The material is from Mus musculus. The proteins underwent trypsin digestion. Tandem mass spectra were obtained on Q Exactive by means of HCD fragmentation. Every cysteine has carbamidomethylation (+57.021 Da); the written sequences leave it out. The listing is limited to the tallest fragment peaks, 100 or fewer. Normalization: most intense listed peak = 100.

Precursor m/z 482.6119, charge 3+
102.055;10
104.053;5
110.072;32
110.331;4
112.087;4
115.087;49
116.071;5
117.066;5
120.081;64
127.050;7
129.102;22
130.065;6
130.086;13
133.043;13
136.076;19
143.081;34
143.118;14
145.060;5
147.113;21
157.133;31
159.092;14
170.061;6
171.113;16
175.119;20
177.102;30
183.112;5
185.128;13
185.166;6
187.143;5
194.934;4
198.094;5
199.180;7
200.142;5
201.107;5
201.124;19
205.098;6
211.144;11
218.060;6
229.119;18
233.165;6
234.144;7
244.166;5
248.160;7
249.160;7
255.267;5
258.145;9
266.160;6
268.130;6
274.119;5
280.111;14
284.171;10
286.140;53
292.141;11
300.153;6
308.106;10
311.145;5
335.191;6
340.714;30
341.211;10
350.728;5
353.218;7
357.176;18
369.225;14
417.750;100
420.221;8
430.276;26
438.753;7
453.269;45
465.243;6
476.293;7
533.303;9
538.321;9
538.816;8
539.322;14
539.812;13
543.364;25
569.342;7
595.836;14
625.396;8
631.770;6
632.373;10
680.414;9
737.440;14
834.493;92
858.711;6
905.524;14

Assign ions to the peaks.
immonium H at 110.072, immonium R-NH3 at 112.087, a2 at 115.087, b2 at 143.081, internal-GL-CO at 143.118, internal-AL-CO at 157.133, internal-GL at 171.113, y1 at 175.119, internal-AL at 185.128, internal-LD-CO at 201.124, internal-LD at 229.119, internal-LDG at 286.140, internal-PGH at 292.141, internal-ALD at 300.153, y6 2+ at 340.714, internal-ALDG at 357.176, y7 2+ at 369.225, y8 2+ at 417.750, y4 at 430.276, y9 2+ at 453.269, y11 2+ at 538.321, y5 at 543.364, y12 2+ at 595.836, y6 at 680.414, y7 at 737.440, y8 at 834.493, y9 at 905.524

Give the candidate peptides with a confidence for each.
AALDGLAPGHLLAAR (secure)